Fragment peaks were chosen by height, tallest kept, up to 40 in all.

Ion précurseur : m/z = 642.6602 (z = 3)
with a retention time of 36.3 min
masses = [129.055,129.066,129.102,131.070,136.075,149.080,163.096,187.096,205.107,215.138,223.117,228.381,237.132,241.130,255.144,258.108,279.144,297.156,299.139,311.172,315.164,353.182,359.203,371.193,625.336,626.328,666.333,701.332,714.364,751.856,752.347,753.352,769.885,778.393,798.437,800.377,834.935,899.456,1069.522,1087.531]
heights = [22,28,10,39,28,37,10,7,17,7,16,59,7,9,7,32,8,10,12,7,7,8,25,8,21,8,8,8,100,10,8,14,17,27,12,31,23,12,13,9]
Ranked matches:
1. GAELQPSRPTSLSQDSPR - probable
Modified residues: none
Elemental formula: C79H132N26O30
Theoretical neutral mass: 1924.9603 Da
Explained intensity: 43%
Backbone bonds with an ion: 6 of 17
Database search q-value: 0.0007
Measured neutral mass: 1924.959 Da
Order taken from the database: G1-A2, P6-R8, P9-D15, S16-R18
Identified fragments: 359.203 y3 +SPR | 1087.531 y10 | 714.364 y13++ +PSR | 778.393 y14++ +Q | 834.935 y15++ +L | 899.456 y16++ +E | 129.066 b2 +GA | 258.108 b3 +E | 371.193 b4 +L | 255.144 y2-NH3 | 1069.522 y10-H2O | 769.885 y14-NH3++ | 353.182 b4-H2O | 626.328 internal PSRPTS

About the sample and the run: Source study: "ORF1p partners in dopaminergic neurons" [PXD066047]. The study covers Homo sapiens and Mus musculus. The sample: material: differentiated dopaminergic neurons. The proteins were cleaved with trypsin. Fragmentation: HCD; instrument: Orbitrap Exploris 480.